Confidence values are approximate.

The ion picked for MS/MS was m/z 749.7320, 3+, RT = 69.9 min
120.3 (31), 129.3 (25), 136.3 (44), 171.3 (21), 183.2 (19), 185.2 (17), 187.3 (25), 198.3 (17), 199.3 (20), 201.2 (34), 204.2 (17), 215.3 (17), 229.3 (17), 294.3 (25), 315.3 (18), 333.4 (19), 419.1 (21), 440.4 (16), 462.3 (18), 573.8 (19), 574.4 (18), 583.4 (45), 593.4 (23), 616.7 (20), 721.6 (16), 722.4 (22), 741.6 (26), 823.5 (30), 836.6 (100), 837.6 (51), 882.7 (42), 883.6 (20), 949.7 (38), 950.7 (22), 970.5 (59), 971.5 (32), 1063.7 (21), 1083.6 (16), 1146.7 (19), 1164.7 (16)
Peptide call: VALRPLADINTIFTEMEEGK
Confidence in the match: confident
PTMs: none
Molecular formula: C99H163N25O32S
Mass error: +5.6 ppm
Bonds covered: 14 of 19
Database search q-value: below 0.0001
Precursor neutral mass: 2246.174 Da
Interpreted peaks: 204.2 -> y2, 333.4 -> y3, 462.3 -> y4, 593.4 -> y5, 722.4 -> y6, 823.5 -> y7, 970.5 -> y8, 1083.6 -> y9, 171.3 -> b2, 440.4 -> b4, 721.6 -> b7, 836.6 -> b8, 419.1 -> b8++, 949.7 -> b9, 1063.7 -> b10, 1164.7 -> b11, 129.3 -> y1-H2O, 315.3 -> y3-H2O, 1146.7 -> b11-H2O, 120.3 -> immonium F, 837.6 -> b8 isotope, 950.7 -> b9 isotope, 971.5 -> y8 isotope

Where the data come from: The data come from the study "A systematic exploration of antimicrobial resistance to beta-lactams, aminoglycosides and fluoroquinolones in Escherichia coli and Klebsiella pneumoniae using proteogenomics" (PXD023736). The origin of the sample is Escherichia coli. Sample conditions: material: cell pellet; medium: Mueller-Hinton II broth; time: overnight culture. Digestion protease: trypsin. The measurements used Orbitrap Fusion Lumos as the mass spectrometer and HCD for fragmentation. Fragment m/z values are accurate only to about 0.5.